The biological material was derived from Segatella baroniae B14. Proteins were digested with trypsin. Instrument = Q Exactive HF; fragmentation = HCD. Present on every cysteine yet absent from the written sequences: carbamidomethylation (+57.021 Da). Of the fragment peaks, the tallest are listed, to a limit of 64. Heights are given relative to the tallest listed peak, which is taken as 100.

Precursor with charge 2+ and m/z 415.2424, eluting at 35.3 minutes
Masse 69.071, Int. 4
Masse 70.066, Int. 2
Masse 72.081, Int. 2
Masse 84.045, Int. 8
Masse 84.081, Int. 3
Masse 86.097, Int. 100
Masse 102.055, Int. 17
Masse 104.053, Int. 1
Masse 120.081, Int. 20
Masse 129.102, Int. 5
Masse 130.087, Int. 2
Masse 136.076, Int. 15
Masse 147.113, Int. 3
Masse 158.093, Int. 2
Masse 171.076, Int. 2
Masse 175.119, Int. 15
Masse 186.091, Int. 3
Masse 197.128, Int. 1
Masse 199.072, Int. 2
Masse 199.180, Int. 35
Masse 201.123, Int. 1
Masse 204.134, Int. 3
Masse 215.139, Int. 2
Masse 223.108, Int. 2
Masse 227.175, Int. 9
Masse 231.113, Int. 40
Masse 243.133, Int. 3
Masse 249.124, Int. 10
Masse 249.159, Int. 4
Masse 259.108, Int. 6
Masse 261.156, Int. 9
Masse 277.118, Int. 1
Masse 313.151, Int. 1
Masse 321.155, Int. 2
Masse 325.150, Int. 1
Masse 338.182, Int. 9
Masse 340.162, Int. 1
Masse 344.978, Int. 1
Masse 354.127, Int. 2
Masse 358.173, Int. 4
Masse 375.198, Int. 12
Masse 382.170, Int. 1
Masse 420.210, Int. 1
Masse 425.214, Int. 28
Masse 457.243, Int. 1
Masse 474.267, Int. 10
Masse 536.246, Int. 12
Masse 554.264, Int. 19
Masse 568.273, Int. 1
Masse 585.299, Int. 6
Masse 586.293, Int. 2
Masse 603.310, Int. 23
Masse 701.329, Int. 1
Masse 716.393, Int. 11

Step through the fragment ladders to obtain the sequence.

Neutral precursor mass: 828.470 Da, from m/z 415.2424 at charge 2+.

y series, read from the C-terminus, starting from water plus a proton (19.018):
y1 147.113: +128.095 = K
y2 204.134: +57.021 = G
y3 261.156: +57.022 = G
y4 375.198: +114.042 = N
y5 474.267: +99.069 = V
y6 603.310: +129.043 = E
y7 716.393: +113.083 = L/I
The gap from the last y ion to the whole peptide (MH+) is 113.08, which corresponds to L/I

The assignment is ILEVNGGK, and calculation gives its mass as 828.471 Da. Telling L from I takes more than these masses.

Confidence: almost certain
Fragment assignments: 147.113: y1 +K, 204.134: y2 +G, 261.156: y3 +G, 375.198: y4 +N, 474.267: y5 +V, 603.310: y6 +E, 716.393: y7 +L, 227.175: b2 +IL, 129.102: y1-H2O, 130.087: y1-NH3, 358.173: y4-NH3, 457.243: y5-NH3, 585.299: y6-H2O, 199.180: a2, 215.139: internal LE-CO, 243.133: internal LE, 72.081: imm. V, 84.045: imm. E-H2O, 84.081: imm. K-NH3, 86.097: imm. L/I, 102.055: imm. E